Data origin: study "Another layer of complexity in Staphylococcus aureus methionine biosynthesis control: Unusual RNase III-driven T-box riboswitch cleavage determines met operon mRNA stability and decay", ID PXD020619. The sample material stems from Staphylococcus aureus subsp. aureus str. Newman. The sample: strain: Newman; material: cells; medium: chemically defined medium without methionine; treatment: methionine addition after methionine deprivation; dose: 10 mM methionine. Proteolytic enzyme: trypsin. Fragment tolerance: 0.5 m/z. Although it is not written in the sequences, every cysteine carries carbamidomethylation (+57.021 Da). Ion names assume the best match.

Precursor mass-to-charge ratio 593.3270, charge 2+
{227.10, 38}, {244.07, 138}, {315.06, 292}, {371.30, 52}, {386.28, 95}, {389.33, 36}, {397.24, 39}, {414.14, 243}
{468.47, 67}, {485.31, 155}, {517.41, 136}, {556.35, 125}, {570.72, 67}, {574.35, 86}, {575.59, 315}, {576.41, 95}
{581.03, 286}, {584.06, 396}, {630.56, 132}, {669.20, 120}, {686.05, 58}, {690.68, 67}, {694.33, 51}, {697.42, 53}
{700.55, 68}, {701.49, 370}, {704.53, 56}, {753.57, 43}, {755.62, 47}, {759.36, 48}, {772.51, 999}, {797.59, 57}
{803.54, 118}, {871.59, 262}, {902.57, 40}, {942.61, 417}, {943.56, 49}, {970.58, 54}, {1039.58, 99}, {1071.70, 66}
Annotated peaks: y3 = 389.33 | y4 = 517.41 | y5 = 630.56 | y6 = 701.49 | y7 = 772.51 | y8 = 871.59 | y9 = 942.61 | b2 = 244.07 | b3 = 315.06 | b4 = 414.14 | b5 = 485.31 | b6 = 556.35 | b8 = 797.59 | b10 = 1039.58 | y3-H2O = 371.30 | y7-NH3 = 755.62 | b2-NH3 = 227.10 | b4-NH3 = 397.24 | a4 = 386.28 | prec-H2O^2+ = 584.06 | y9 iso1 = 943.56
Shortlist:
1. DQAVAALQELK | confident
Mods: none | Chemical formula: C51H88N14O18 | Calculated mass: 1184.6401 Da | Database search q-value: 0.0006 | Observed mass: 1184.639 Da | Residues whose order the peaks leave open: D1-Q2, E9-L10